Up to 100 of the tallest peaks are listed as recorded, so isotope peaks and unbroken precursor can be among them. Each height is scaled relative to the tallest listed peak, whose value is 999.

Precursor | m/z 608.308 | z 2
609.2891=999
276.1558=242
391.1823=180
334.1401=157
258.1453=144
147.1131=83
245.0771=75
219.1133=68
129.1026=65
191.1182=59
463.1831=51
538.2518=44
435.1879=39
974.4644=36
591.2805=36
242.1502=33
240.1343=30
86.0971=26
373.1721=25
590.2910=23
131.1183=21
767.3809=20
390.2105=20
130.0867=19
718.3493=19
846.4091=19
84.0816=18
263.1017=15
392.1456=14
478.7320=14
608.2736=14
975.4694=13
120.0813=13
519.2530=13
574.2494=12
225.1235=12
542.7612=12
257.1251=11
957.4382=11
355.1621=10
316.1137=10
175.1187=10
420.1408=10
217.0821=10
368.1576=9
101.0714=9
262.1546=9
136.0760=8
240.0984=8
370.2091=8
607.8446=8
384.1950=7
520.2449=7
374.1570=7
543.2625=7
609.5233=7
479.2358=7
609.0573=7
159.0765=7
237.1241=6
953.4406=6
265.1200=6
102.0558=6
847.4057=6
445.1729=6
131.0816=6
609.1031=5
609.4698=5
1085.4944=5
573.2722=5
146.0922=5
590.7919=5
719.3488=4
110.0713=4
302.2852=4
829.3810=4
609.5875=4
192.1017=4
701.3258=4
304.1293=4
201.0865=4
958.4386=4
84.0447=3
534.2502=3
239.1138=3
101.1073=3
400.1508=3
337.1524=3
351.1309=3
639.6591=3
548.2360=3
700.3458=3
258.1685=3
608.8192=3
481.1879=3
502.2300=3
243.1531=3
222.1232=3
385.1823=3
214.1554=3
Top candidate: LQQQQAEGASR
Match confidence: secure
Formula: C48H82N18O19 | Theoretical neutral mass: 1214.6004 Da | Backbone bonds with an ion: 8 of 10 | Protein's organism: Ectocarpus siliculosus | Order taken from the database: L1-Q2, G8-A9
Ion assignments:
m/z 84.0447: immonium E-H2O
m/z 86.0971: immonium L/I
m/z 101.0714: immonium Q
m/z 102.0558: immonium E
m/z 175.1187: y1
m/z 214.1554: a2
m/z 225.1235: b2-NH3
m/z 242.1502: b2
m/z 243.1531: b2 isotope
m/z 262.1546: y2
m/z 370.2091: b3
m/z 390.2105: y4
m/z 478.7320: y9-H2O++
m/z 479.2358: y9-H2O++ isotope
m/z 502.2300: y5-NH3
m/z 519.2530: y5
m/z 542.7612: y10-H2O++
m/z 543.2625: y10-H2O++ isotope
m/z 590.2910: y6
m/z 701.3258: y7-NH3
m/z 718.3493: y7
m/z 719.3488: y7 isotope
m/z 829.3810: y8-NH3
m/z 846.4091: y8
m/z 847.4057: y8 isotope
m/z 957.4382: y9-NH3
m/z 958.4386: y9-NH3 isotope
m/z 974.4644: y9
m/z 975.4694: y9 isotope
m/z 1085.4944: y10-NH3

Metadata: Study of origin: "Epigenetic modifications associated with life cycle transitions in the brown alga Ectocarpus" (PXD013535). The sample was taken from Ectocarpus siliculosus. Recorded for this sample: strain: Ec32; material: histones from isolated nuclei; extract: acid-extracted histones, SDS-PAGE gel band, protease digest. Digestion of the proteins employed trypsin. The mass spectrometer used was Q Exactive HF-X, with HCD as the fragmentation method.